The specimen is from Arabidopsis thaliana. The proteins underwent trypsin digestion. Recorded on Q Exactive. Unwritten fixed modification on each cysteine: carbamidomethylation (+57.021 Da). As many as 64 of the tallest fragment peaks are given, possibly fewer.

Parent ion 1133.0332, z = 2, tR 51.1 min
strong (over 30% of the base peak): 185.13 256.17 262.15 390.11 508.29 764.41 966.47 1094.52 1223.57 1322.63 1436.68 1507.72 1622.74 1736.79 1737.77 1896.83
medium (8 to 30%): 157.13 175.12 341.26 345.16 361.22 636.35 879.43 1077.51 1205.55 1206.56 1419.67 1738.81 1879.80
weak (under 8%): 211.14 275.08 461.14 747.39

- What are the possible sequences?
  - IAAICNDANVEQSDQQFVSR (prob. 99%)

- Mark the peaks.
  157.13 a2; 175.12 y1; 185.13 b2; 256.17 b3; 262.15 y2; 275.08 internal CN; 345.16 internal AIC; 361.22 y3; 390.11 internal CND; 461.14 internal CNDA; 508.29 y4; 636.35 y5; 747.39 y6-NH3; 764.41 y6; 879.43 y7; 966.47 y8; 1077.51 y9-NH3; 1094.52 y9; 1205.55 y10-H2O; 1206.56 y10-NH3; 1223.57 y10; 1322.63 y11; 1419.67 y12-NH3; 1436.68 y12; 1507.72 y13; 1622.74 y14; 1736.79 y15; 1879.80 y16-NH3; 1896.83 y16